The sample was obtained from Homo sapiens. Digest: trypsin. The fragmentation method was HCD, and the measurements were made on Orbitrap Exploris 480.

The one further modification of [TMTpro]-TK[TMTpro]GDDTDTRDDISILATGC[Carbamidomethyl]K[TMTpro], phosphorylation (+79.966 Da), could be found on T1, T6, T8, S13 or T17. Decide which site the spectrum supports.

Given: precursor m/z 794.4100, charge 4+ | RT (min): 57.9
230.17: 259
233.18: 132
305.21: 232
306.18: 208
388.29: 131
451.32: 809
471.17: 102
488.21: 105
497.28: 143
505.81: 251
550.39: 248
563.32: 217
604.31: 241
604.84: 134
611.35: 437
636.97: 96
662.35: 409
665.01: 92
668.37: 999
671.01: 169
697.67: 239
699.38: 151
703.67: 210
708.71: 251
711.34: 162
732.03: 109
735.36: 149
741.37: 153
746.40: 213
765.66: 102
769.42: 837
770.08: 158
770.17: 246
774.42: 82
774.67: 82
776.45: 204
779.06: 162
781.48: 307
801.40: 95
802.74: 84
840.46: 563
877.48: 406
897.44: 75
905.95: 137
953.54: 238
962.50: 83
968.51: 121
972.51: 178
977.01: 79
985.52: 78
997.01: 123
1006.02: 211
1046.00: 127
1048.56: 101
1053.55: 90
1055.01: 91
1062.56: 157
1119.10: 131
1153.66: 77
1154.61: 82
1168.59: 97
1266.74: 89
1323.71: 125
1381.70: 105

Checked against b7²⁺ at 711.34 and y13²⁺ at 877.48: T6 fits, no fit for T8. The fragment evidence, b4²⁺ at 505.81 and b5²⁺ at 563.32, agrees with T6 but not with T1. Looking at b11³⁺ at 636.97, b7²⁺ at 711.34 and y13²⁺ at 877.48, the match is with T6, not with S13. The site turns out to be T6: [TMTpro]-TK[TMTpro]GDDT[Phospho]DTRDDISILATGC[Carbamidomethyl]K[TMTpro].

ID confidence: 0.95
Assigned peaks: 305.21 cleaved tag, 306.18 y2²⁺, 451.32 y1, 488.21 internal DTRD, 505.81 b4²⁺, 563.32 b5²⁺, 604.84 b6-H3PO4²⁺, 611.35 y2, 636.97 b11³⁺, 662.35 b7-H3PO4²⁺, 668.37 y3, 703.67 b13³⁺, 711.34 b7²⁺, 741.37 b14³⁺, 769.42 y4, 779.06 b15³⁺, 802.74 b16³⁺, 840.46 y5, 877.48 y13²⁺, 905.95 b11-H3PO4²⁺, 953.54 y6, 962.50 b12-H3PO4²⁺, 1006.02 b13-H3PO4²⁺, 1046.00 b13-H2O²⁺, 1055.01 b13²⁺, 1062.56 b14-H3PO4²⁺, 1119.10 b15-H3PO4²⁺, 1153.66 y8, 1154.61 b16-H3PO4²⁺, 1266.74 y9, 1323.71 b7-H3PO4